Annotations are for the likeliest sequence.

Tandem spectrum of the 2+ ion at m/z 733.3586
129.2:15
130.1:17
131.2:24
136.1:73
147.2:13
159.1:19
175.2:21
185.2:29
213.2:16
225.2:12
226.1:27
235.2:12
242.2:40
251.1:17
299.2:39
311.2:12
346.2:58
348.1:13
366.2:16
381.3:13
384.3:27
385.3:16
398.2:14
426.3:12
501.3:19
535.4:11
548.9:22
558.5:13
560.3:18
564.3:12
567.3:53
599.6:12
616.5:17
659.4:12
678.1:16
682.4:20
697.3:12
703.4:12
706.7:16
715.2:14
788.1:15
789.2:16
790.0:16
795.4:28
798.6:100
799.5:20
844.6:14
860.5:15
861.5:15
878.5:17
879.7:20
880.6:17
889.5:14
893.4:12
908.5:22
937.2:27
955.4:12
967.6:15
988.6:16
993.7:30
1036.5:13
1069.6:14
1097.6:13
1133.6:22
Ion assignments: [(346.2, "y3"), (242.2, "b2"), (299.2, "b3"), (384.3, "a4"), (682.4, "y7"), (159.1, "W immonium"), (130.1, "y1-17"), (967.6, "b10-18"), (129.2, "y1-18"), (147.2, "y1"), (1036.5, "y10-18"), (225.2, "b2-17"), (955.4, "y9")]
Candidates:
  LQGIVSWGSGC[+31.9898]AQK 40%

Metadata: Organism(s): Homo sapiens. Conditions of this sample: strain: HEK-293T/17; material: cells, whole-cell extract; extract: streptavidin affinity purification, on-bead tryptic digest. Enzyme used for proteolysis: trypsin. Instrument: Orbitrap Fusion; fragmentation: HCD. Low-resolution MS/MS; allow 0.5 m/z on fragment masses.